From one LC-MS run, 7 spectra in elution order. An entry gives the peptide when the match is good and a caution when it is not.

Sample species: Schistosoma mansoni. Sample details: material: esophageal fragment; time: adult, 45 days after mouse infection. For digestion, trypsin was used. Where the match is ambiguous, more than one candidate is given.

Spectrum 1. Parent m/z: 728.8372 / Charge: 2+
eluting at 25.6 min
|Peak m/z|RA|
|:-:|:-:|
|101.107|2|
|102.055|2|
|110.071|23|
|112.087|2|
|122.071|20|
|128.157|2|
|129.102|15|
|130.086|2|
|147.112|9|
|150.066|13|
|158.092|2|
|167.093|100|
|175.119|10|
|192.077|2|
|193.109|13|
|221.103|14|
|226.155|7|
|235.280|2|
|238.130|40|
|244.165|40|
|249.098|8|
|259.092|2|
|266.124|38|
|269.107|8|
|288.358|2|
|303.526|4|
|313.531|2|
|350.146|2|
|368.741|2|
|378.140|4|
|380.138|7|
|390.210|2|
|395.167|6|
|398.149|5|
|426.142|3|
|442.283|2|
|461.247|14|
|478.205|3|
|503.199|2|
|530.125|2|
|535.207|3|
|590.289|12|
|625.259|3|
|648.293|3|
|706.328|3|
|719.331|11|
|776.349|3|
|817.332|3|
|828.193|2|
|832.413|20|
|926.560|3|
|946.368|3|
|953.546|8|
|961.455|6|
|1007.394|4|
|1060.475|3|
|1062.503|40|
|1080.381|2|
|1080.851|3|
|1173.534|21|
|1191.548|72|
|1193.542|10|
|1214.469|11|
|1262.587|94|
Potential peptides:
- H(cam)AETELEEAQSR [tentative]
- (cam)-HAETELEEAQSR [tentative]
Too few site-determining ions to place the modification firmly.
Annotation for the first candidate: 102.055 = Imm-E, 110.071 = Imm-H, 112.087 = Imm-R-NH3, 158.092 = y1-NH3, 167.093 = a1, 175.119 = y1, 238.130 = a2, 259.092 = EE internal, 266.124 = b2, 390.210 = y3, 395.167 = b3, 461.247 = y4, 478.205 = b4-H2O, 590.289 = y5, 625.259 = b5, 719.331 = y6, 832.413 = y7, 961.455 = y8, 1062.503 = y9, 1173.534 = y10-H2O, 1191.548 = y10, 1262.587 = y11

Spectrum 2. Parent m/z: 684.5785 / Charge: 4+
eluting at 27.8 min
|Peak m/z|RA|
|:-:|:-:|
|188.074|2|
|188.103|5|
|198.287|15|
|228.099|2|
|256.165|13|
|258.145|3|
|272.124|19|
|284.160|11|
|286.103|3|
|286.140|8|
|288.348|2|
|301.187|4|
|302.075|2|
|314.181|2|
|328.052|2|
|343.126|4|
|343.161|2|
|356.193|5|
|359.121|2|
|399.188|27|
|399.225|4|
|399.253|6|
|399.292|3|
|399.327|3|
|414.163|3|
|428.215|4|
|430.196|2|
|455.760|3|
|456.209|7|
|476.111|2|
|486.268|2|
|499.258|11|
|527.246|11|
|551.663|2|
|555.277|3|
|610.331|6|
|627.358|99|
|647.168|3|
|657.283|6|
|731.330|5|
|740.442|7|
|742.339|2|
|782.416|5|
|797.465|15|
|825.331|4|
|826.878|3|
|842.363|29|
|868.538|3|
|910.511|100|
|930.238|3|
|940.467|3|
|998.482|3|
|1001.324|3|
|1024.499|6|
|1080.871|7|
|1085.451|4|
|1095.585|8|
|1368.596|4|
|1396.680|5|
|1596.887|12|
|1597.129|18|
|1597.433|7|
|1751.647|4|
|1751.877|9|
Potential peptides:
- GEVGDP(ox)GIDGAP(ox)GGKGEDGQP(ox)GLP(ox)GRPGK [speculative]
Annotation: 228.099 = P(ox)GG internal, 258.145 = a3, 272.124 = VGD internal, 284.160 = y3-NH3, 286.103 = GDP(ox) internal, 286.140 = b3, 301.187 = y3, 314.181 = y6++, 343.126 = GDP(ox)G internal, 343.161 = b4, 356.193 = P(ox)GGK internal, 359.121 = GEDG internal, 399.188 = DP(ox)GI internal, 414.163 = DGQP(ox) internal, 430.196 = KGED internal, 455.760 = y9++, 456.209 = P(ox)GIDG internal, 527.246 = P(ox)GIDGA internal, 610.331 = y6-NH3, 627.358 = y6, 740.442 = y7, 797.465 = y8, 910.511 = y9, 940.467 = y20++, 1095.585 = y11, 1396.680 = y14, 1751.877 = y18

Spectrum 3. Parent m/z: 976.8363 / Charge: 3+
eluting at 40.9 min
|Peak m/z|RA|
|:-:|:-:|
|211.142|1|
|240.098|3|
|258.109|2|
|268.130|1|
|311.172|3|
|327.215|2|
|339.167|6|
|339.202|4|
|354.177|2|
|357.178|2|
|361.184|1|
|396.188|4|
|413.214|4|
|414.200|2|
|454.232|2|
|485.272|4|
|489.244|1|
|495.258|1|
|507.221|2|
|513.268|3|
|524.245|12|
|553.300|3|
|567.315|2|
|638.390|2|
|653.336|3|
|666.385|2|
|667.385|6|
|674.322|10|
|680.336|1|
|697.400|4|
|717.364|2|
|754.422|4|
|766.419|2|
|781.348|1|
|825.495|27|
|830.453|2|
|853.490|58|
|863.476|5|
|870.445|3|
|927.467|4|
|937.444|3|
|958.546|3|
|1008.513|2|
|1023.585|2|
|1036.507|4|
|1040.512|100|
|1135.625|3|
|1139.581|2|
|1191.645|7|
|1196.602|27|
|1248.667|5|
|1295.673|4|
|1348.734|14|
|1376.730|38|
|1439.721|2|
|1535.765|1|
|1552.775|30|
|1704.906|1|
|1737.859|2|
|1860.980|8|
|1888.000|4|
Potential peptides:
- RGLP(ox)GTVGVP(ox)GPAGQP(ox)GSVGVP(ox)GPVGQQGER [fair]
Annotation: 240.098 = P(ox)GS-H2O internal, 258.109 = P(ox)GS internal, 268.130 = P(ox)GP internal, 311.172 = GPVG internal, 327.215 = b3, 339.167 = P(ox)GPA internal, 354.177 = PAGQ internal, 357.178 = P(ox)GSV internal, 361.184 = y3, 396.188 = P(ox)GPAG internal, 413.214 = VGQQ internal, 414.200 = P(ox)GSVG internal, 489.244 = y4, 513.268 = P(ox)GSVGV internal, 524.245 = P(ox)GPAGQ internal, 674.322 = y6, 697.400 = b7, 754.422 = b8, 825.495 = a9, 853.490 = b9, 870.445 = y8, 927.467 = y9, 1040.512 = y10, 1139.581 = y11, 1191.645 = b13, 1196.602 = y12, 1248.667 = b14, 1295.673 = y13, 1348.734 = a15, 1376.730 = b15, 1439.721 = y15, 1552.775 = y16, 1737.859 = y18

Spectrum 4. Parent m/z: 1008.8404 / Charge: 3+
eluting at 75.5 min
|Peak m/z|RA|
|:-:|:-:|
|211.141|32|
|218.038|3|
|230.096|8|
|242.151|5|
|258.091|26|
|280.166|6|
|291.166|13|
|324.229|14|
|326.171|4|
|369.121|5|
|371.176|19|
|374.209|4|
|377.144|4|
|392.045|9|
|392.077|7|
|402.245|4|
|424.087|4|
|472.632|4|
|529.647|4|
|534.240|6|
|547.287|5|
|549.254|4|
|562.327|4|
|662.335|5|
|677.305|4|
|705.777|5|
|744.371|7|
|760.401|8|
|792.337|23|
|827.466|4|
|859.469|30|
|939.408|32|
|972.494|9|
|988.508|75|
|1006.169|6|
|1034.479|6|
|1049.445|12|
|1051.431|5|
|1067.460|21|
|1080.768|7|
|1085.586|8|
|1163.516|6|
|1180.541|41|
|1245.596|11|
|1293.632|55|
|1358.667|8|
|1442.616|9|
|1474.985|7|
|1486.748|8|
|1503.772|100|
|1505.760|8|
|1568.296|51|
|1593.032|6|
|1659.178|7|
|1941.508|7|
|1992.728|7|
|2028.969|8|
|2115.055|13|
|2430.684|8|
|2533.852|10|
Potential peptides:
- (cam)-VKDFNVVEPC(cam)LYPIIIQFDQEEGSK [tentative]
- VK(cam)DFNVVEPC(cam)LYPIIIQFDQEEGSK [speculative]
Too few site-determining ions to place the modification firmly.
Annotation for the first candidate: 230.096 = PC(cam)-CO internal, 242.151 = IQ internal, 258.091 = PC(cam) internal, 291.166 = y3, 324.229 = PII internal, 326.171 = VEP internal, 371.176 = PC(cam)L internal, 374.209 = LYP internal, 377.144 = DFN internal, 534.240 = y9++, 547.287 = b4, 549.254 = y5, 677.305 = y6, 744.371 = PC(cam)LYPI internal, 760.401 = b6, 792.337 = y7, 859.469 = b7, 939.408 = y8, 988.508 = b8, 1049.445 = y9-H2O, 1067.460 = y9, 1163.516 = y10-NH3, 1180.541 = y10, 1245.596 = b10, 1293.632 = y11, 1358.667 = b11, 1486.748 = y13-NH3, 1503.772 = y13

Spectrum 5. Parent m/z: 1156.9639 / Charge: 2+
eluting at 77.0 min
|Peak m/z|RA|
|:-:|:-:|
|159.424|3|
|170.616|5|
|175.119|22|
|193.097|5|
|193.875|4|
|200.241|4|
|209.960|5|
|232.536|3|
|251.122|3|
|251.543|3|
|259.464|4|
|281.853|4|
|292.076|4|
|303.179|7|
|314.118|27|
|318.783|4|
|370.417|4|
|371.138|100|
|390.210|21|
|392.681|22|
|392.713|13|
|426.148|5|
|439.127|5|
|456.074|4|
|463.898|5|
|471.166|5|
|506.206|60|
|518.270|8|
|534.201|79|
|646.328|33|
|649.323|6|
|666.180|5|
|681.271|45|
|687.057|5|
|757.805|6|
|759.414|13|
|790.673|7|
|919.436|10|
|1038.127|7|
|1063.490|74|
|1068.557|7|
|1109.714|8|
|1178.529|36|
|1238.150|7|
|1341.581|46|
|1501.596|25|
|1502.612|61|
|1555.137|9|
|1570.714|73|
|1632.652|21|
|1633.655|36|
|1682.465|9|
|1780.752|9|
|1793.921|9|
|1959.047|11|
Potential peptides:
- C(pyrocam)GLGYFMC(cam)YDGSC(cam)IQQSQR [fair]
Annotation: 175.119 = y1, 292.076 = MC(cam) internal, 303.179 = y2, 314.118 = b3, 371.138 = b4, 390.210 = y3, 439.127 = C(cam)YD internal, 506.206 = a5, 518.270 = y4, 534.201 = b5, 646.328 = y5, 681.271 = b6, 759.414 = y6, 919.436 = y7, 1063.490 = y9, 1178.529 = y10, 1341.581 = y11, 1501.596 = y12, 1632.652 = y13, 1633.655 = y13 iso1

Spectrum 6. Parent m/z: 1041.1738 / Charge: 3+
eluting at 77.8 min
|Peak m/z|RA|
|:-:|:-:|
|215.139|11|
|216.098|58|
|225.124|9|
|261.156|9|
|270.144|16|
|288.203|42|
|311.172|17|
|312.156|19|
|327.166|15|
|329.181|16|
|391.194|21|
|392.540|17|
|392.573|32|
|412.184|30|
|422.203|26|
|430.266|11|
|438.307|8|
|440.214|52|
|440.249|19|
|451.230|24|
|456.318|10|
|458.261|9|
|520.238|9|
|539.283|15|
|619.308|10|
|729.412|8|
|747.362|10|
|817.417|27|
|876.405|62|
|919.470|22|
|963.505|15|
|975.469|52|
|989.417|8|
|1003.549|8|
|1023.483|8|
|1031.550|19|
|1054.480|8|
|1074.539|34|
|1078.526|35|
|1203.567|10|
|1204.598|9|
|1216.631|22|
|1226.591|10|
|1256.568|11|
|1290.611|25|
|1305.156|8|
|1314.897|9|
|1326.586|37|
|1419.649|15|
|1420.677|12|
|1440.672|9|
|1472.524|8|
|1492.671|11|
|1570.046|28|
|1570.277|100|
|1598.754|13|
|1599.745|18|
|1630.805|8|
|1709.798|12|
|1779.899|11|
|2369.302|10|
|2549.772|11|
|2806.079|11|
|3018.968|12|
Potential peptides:
- RVEVFGETLGQVEADAESEVVEQVESER picked at isotope +1 [firm]
Annotation: 391.194 = y3, 451.230 = b8-NH3++, 520.238 = y4, 619.308 = y5, 747.362 = y6, 817.417 = b7, 876.405 = y7, 975.469 = y8, 1003.549 = a9, 1031.550 = b9, 1074.539 = y9, 1203.567 = y10, 1216.631 = b11, 1290.611 = y11, 1419.649 = y12, 1630.805 = b15

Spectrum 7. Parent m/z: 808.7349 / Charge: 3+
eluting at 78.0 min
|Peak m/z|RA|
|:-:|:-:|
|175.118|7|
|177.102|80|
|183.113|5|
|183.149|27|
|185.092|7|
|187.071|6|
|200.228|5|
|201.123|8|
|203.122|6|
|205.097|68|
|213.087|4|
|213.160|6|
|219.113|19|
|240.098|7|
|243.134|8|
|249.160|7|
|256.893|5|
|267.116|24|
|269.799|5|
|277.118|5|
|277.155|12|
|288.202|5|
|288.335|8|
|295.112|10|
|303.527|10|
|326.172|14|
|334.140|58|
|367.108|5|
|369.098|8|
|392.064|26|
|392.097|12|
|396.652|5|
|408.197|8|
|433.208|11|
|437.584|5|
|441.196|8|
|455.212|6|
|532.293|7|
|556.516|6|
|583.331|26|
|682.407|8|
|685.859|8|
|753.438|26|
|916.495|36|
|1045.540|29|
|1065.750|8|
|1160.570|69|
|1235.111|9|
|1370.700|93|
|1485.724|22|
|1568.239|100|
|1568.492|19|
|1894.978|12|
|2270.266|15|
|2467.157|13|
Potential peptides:
- GFEVLYMVDPIDEYAVTH(cam)LR [fair]
Annotation: 175.118 = y1, 177.102 = a2, 183.113 = VT-H2O internal, 185.092 = DP-CO internal, 201.123 = VT internal, 205.097 = b2, 213.087 = DP internal, 213.160 = VL internal, 249.160 = LY-CO internal, 267.116 = YM-CO internal, 277.118 = FE internal, 277.155 = LY internal, 288.202 = y2, 295.112 = YM internal, 326.172 = DPI internal, 334.140 = b3, 408.197 = LYM internal, 433.208 = b4, 441.196 = DPID internal, 455.212 = PIDE internal, 583.331 = y4, 682.407 = y5, 685.859 = y11++, 753.438 = y6, 916.495 = y7, 1045.540 = y8, 1160.570 = y9, 1370.700 = y11, 1485.724 = y12